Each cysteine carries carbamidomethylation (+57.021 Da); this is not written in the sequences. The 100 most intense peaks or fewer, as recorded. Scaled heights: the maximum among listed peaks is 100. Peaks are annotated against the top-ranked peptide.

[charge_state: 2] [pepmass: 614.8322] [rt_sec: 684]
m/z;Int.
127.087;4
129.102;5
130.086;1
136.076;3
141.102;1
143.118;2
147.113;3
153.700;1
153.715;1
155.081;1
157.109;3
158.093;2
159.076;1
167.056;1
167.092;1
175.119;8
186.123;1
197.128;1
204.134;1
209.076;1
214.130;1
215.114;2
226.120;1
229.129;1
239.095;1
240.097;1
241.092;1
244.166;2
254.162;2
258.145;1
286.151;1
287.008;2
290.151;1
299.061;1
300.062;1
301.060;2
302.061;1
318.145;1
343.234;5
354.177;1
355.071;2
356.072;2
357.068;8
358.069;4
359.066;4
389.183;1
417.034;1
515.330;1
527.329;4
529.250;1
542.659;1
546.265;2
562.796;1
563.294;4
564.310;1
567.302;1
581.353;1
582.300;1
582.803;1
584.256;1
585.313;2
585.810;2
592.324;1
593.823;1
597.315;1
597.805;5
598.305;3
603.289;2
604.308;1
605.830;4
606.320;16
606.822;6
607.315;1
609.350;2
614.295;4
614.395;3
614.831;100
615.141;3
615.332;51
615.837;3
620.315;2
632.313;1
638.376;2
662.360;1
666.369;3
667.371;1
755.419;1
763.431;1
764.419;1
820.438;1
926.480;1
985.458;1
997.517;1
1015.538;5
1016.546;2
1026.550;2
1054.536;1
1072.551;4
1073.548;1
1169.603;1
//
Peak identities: -
Possible sequences: none found
Measured neutral mass: 1227.650 Da

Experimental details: The protease used was trypsin. The instrument was Q Exactive HF, and the fragmentation method was HCD.